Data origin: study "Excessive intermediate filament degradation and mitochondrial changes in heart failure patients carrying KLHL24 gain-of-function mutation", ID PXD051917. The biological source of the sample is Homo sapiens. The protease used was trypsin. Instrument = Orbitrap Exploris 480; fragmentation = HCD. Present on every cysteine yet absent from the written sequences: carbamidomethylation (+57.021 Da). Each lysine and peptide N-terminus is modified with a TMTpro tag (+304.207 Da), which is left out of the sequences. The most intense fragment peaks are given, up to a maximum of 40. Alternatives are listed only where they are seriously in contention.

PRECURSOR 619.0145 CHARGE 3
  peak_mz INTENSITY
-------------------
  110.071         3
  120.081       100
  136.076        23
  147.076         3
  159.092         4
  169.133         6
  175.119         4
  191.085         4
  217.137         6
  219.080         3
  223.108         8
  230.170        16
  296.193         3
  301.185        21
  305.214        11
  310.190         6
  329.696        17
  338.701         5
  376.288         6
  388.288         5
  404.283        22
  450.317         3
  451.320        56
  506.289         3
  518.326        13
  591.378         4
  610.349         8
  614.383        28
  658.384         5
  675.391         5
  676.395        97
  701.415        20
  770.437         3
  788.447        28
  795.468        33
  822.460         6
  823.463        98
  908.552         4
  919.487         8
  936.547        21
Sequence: VNTGFLMSSYK, probability 0.99
Mods: only the fixed ones
Molecular formula: C72[13C]14H137N15[15N]4O23S
Monoisotopic mass: 1854.0207 Da
Mass error: +0.5 ppm
Species: Homo sapiens
Stretches of unproven order: T3-G4
Peak identities: Imm-F = 120.081; Imm-Y = 136.076; internal-MS-CO = 191.085; internal-MS = 219.080; cleaved tag = 305.214; a1 = 376.288; b1 = 404.283; y1 = 451.320; b2 = 518.326; a3 = 591.378; y2 = 614.383; b4-H2O = 658.384; b4 = 676.395; y3 = 701.415; y4-H2O = 770.437; y4 = 788.447; a5 = 795.468; b5 = 823.463; a6 = 908.552; y5 = 919.487; b6 = 936.547